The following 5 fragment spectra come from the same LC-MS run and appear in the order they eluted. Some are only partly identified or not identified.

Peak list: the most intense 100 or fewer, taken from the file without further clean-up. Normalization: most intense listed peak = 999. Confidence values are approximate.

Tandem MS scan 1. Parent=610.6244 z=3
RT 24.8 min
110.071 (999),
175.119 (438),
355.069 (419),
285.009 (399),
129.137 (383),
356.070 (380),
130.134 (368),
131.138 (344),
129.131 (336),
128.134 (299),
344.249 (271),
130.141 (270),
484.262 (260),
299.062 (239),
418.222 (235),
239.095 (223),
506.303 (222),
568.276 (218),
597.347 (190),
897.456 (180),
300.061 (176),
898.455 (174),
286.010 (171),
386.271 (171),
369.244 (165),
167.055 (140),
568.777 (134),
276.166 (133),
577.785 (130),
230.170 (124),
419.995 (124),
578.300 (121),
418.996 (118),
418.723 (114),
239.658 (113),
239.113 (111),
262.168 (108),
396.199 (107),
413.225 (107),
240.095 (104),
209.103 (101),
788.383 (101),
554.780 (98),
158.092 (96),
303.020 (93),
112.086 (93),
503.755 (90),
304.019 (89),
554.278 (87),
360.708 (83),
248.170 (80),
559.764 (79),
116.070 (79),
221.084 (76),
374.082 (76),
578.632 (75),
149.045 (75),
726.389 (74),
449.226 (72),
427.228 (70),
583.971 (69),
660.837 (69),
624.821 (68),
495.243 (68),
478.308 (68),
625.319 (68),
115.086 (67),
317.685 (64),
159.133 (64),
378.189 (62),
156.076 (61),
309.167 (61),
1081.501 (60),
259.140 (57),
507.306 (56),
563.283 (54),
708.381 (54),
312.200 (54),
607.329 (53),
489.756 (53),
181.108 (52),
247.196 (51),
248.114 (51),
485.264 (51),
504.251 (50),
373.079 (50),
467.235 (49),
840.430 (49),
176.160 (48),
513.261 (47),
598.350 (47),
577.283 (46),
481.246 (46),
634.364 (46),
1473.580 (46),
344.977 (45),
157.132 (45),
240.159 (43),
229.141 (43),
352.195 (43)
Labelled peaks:
175.12,y1 +R
276.17,y2 +T
413.23,y3 +H
484.26,y4 +A
597.35,y5 +I
726.39,y6 +E
840.43,y7 +N
897.46,y8 +G
449.23,y8^2+
386.27,b1 +(tmt)-R
262.17,b2^2+ +H
158.09,y1-17
259.14,y2-17
396.20,y3-17
467.24,y4-17
708.38,y6-18
1081.50,y10-98
506.30,b2-17
634.36,b3-17
317.69,b3-17^2+
360.71,b4-98^2+
418.22,b5-98^2+
503.76,b7-98^2+
568.28,b8-98^2+
624.82,b9-98^2+
181.11,int AH-28
209.10,int AH
239.11,int HT
110.07,immonium H
112.09,immonium R-17
230.17,intact tag
128.13,tag reporter
129.13,tag reporter
129.14,tag reporter
130.13,tag reporter
130.14,tag reporter
131.14,tag reporter
418.72,b5-98^2+ isotope
485.26,y4 isotope
507.31,b2-17 isotope
568.78,b8-98^2+ isotope
598.35,y5 isotope
625.32,b9-98^2+ isotope
898.46,y8 isotope
Suggested sequence: (tmt)-RHQS(ph)DGNEIAHTR
Conf.: confident
Cleavages seen: 10 of 12; Species: Homo sapiens; Order not fixed by the main ion series: Q3-D5

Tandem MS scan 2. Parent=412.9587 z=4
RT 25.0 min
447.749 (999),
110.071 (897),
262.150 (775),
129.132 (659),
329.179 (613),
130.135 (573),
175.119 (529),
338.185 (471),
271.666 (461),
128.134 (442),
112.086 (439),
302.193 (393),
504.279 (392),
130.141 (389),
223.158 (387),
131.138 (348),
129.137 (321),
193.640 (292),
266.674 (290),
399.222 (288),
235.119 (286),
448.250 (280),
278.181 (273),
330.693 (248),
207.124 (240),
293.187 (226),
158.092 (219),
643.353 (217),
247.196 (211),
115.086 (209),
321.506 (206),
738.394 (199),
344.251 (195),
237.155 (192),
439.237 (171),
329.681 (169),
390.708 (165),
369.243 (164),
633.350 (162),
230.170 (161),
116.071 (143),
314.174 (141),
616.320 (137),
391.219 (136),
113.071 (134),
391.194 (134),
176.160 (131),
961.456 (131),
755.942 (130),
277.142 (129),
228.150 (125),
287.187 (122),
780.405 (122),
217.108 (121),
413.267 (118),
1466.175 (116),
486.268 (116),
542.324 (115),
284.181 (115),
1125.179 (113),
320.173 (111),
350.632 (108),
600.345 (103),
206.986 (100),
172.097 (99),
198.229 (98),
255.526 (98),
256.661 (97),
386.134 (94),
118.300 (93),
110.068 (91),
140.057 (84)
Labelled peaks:
175.12,y1 +R
262.15,y2 +S
391.19,y3 +E
504.28,y4 +L
330.69,y5^2+ +R
399.22,y6^2+ +H
447.75,y7^2+ +P
193.64,b1^2+ +(tmt)-R
237.16,b2^2+ +S
158.09,y1-17
486.27,y4-18
643.35,y5-17
780.41,y6-17
390.71,y6-17^2+
439.24,y7-17^2+
228.15,b2-18^2+
542.32,b3-98
271.67,b3-98^2+
329.18,b4-98^2+
207.12,int PH-28
235.12,int PH
391.22,int PHR
633.35,int PHRLE
110.07,immonium H
112.09,immonium R-17
230.17,intact tag
128.13,tag reporter
129.13,tag reporter
129.14,tag reporter
130.14,tag reporter
130.14,tag reporter
131.14,tag reporter
329.68,b4-98^2+ isotope
448.25,y7^2+ isotope
Suggested sequence: (tmt)-RSS(ph)DPHRLESR
Conf.: possible
Other possibilities: (tmt)-RS(ph)SDPHRLESR (possible)
Species: Homo sapiens

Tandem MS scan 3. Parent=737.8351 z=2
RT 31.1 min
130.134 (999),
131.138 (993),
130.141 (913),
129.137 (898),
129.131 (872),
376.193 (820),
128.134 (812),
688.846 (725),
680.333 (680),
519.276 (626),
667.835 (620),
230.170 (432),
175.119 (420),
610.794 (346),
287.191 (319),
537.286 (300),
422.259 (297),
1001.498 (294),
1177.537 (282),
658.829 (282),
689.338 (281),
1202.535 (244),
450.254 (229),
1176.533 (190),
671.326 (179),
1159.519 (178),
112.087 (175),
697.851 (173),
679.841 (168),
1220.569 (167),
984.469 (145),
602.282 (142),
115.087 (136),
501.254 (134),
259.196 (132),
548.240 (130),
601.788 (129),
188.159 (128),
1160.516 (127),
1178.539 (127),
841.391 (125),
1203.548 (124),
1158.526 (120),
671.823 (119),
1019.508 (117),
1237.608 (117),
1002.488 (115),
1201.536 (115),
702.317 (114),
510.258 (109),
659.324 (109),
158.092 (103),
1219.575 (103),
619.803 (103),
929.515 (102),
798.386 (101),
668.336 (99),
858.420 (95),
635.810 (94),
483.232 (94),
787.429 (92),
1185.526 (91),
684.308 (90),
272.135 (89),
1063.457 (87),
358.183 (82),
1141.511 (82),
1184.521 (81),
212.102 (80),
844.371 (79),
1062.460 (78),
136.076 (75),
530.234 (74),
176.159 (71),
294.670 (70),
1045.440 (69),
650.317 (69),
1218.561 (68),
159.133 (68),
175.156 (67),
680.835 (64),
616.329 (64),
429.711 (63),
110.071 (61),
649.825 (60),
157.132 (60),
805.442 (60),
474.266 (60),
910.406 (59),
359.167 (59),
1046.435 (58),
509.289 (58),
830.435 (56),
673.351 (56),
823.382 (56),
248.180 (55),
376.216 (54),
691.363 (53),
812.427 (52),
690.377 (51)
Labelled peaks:
175.12,y1 +R
376.19,y3 +SN
548.24,y5 +GD
858.42,y8 +PGR
429.71,y8^2+
287.19,b1 +(tmt)-G
450.25,b2 +Y
158.09,y1-17
272.14,y2-17
358.18,y3-18
359.17,y3-17
530.23,y5-18
841.39,y8-17
519.28,b3-98
616.33,b4-98
673.35,b5-98
910.41,b6-17
1001.50,b8-98
501.25,b8-98^2+
601.79,b10-98^2+
259.20,a1
422.26,a2
688.85,prec-98^2+
483.23,int PGRGD
112.09,immonium R-17
136.08,immonium Y
230.17,intact tag
128.13,tag reporter
129.13,tag reporter
129.14,tag reporter
130.13,tag reporter
130.14,tag reporter
131.14,tag reporter
Suggested sequence: (tmt)-GYS(ph)PGRGDSNR
Conf.: confident
Cleavages seen: 6 of 10; Species: Homo sapiens; Order not fixed by the main ion series: P4-R6, G7-D8, S9-N10

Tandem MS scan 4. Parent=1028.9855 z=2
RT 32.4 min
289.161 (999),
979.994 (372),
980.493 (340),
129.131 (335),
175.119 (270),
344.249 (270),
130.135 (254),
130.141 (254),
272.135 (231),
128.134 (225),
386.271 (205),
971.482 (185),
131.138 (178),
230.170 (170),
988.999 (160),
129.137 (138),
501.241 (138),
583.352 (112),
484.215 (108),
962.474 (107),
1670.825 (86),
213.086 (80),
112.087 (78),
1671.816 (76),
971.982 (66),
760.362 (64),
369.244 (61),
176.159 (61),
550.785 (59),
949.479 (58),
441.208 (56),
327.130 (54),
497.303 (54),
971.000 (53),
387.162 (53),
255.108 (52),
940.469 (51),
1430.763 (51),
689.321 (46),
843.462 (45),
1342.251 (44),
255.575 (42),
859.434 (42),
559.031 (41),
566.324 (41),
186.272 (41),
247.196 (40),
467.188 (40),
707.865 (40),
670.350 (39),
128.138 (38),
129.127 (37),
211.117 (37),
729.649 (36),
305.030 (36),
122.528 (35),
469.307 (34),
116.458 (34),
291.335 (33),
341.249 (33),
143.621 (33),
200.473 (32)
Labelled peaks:
175.12,y1 +R
289.16,y2 +N
501.24,y4 +PD
689.32,y6 +ST
760.36,y7 +A
859.43,y8 +V
386.27,b1 +(tmt)-R
272.14,y2-17
387.16,y3-17
484.22,y4-17
497.30,b2-17
583.35,b3-98
550.79,b9-98^2+
1670.83,b15-98
979.99,prec-98^2+
213.09,int PD
327.13,int PDN
112.09,immonium R-17
230.17,intact tag
128.13,tag reporter
128.14,tag reporter
129.13,tag reporter
129.13,tag reporter
129.14,tag reporter
130.14,tag reporter
130.14,tag reporter
131.14,tag reporter
980.49,prec-98^2+ isotope
1671.82,b15-98 isotope
Suggested sequence: (tmt)-RQS(ph)SGSATNVASTPDNR
Conf.: possible
Other possibilities: (tmt)-RQSSGS(ph)ATNVASTPDNR (unlikely); (tmt)-RQSSGSAT(ph)NVASTPDNR (unlikely); (tmt)-RQSS(ph)GSATNVASTPDNR (unlikely)
Species: Homo sapiens

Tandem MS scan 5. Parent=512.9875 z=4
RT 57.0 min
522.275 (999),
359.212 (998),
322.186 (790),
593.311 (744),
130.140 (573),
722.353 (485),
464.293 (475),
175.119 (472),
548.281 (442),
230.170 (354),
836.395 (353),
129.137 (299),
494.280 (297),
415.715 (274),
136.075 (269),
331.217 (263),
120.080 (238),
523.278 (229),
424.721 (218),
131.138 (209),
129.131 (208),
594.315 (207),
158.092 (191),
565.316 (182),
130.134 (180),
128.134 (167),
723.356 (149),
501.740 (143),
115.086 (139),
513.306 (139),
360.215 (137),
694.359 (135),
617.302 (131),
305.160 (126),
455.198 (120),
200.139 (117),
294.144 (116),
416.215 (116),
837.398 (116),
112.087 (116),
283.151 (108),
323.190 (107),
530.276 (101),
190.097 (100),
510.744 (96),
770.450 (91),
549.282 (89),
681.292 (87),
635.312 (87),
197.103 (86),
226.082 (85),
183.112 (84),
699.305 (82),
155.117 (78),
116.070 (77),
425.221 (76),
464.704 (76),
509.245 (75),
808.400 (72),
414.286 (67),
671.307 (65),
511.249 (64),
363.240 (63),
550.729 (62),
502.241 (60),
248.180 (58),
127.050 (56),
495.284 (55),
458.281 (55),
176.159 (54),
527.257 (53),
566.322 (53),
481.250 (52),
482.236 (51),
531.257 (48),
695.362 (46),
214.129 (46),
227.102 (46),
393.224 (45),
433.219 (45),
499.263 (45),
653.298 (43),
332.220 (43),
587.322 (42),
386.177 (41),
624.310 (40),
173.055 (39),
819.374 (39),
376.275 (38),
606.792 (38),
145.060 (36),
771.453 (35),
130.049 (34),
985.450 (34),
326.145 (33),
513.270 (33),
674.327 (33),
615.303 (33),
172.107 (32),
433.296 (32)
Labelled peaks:
175.12,y1 +R
322.19,y2 +F
548.28,y4 +PE
464.70,y7^2+ +GRS(ph)
550.73,y9^2+ +GD
359.21,b1 +(tmt)-E
522.28,b2 +Y
593.31,b3 +A
722.35,b4 +E
836.40,b5 +N
158.09,y1-17
305.16,y2-17
433.22,y3-18
530.28,y4-18
531.26,y4-17
617.30,y5-98
415.72,y7-98^2+
501.74,y9-98^2+
615.30,y11-98^2+
819.37,b5-17
331.22,a1
494.28,a2
565.32,a3
694.36,a4
808.40,a5
145.06,int GD-28
173.06,int GD
214.13,int GR
227.10,int PE
386.18,int GDGR
112.09,immonium R-17
120.08,immonium F
136.08,immonium Y
230.17,intact tag
128.13,tag reporter
129.13,tag reporter
129.14,tag reporter
130.13,tag reporter
130.14,tag reporter
131.14,tag reporter
323.19,y2 isotope
332.22,a1 isotope
360.22,b1 isotope
416.22,y7-98^2+ isotope
495.28,a2 isotope
502.24,y9-98^2+ isotope
523.28,b2 isotope
549.28,y4 isotope
566.32,a3 isotope
594.32,b3 isotope
695.36,a4 isotope
723.36,b4 isotope
837.40,b5 isotope
Suggested sequence: (tmt)-EYAENIGDGRS(ph)PEFR
Conf.: confident
Cleavages seen: 10 of 14; Species: Homo sapiens; Order not fixed by the main ion series: G7-D8, G9-S11, P12-E13

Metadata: Sample organism: Homo sapiens. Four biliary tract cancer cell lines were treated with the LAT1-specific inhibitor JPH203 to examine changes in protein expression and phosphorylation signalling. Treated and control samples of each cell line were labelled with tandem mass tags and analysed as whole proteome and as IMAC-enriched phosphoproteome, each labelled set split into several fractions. The sample: strain: KKU-213; material: biliary tract cancer cells; extract: IMAC phosphopeptide enrichment. enzyme=trypsin. Spectra were acquired on Q Exactive.